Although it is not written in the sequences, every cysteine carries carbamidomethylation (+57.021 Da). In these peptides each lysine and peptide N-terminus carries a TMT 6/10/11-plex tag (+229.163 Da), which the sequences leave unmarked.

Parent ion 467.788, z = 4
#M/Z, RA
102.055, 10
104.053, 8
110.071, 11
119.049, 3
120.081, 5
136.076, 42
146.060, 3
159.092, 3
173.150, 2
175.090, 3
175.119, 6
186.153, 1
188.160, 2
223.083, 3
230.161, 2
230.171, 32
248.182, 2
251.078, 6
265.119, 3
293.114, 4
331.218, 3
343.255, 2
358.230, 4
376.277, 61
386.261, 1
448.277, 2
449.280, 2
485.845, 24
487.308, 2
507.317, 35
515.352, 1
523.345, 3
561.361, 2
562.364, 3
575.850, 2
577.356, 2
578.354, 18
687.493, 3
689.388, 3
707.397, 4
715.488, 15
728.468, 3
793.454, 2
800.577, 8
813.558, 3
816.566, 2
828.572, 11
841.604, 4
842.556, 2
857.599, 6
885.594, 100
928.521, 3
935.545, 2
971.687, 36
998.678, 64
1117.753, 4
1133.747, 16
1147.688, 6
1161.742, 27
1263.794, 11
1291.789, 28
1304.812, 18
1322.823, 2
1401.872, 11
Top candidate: QKLGIYEAMK
Chance of being right: 99%
Could also be: n/a
PTMs: only the fixed ones; Calculated mass: 1867.1210 Da; Intensity explained: 67%; Bond coverage: 9 of 9; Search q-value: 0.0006; Protein's organism: Homo sapiens; Precursor neutral mass: 1867.123 Da; Order not shown by the fragments: none
Fragment ions: immonium E 102.055; immonium M 104.053; immonium Y 136.076; whole tag 230.171; YE-CO internal 265.119; YE internal 293.114; b1 358.230; y1 376.277; y2 507.317; y3 578.354; a2 687.493; y4-H2O 689.388; y4 707.397; b2 715.488; a3 800.577; b3 828.572; a4 857.599; b4 885.594; b5 998.678; a6 1133.747; b6 1161.742

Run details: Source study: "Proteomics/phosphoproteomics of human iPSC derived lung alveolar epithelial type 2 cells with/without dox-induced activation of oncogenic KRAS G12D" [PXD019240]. Origin (species): Homo sapiens. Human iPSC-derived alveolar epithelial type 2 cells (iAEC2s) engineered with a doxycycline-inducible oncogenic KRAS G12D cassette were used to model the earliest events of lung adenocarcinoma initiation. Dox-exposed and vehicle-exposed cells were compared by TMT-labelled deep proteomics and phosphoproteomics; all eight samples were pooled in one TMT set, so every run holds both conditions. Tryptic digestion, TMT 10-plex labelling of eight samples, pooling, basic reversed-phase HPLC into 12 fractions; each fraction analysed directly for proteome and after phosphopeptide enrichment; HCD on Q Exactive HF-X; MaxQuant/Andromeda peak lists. Recorded for this sample: strain: iPSC line with NKX2-1 GFP and SFTPC tdTomato reporters; material: iPSC-derived alveolar epithelial type 2 cells; genotype: doxycycline-inducible KRAS G12D in AAVS1; extract: whole proteome; tmt mix: doxycycline vs vehicle. Digest: trypsin. Source instrument: Q Exactive HF-X. The peak lists were processed by MaxQuant, which moves fragments of known charge to their 1+ m/z.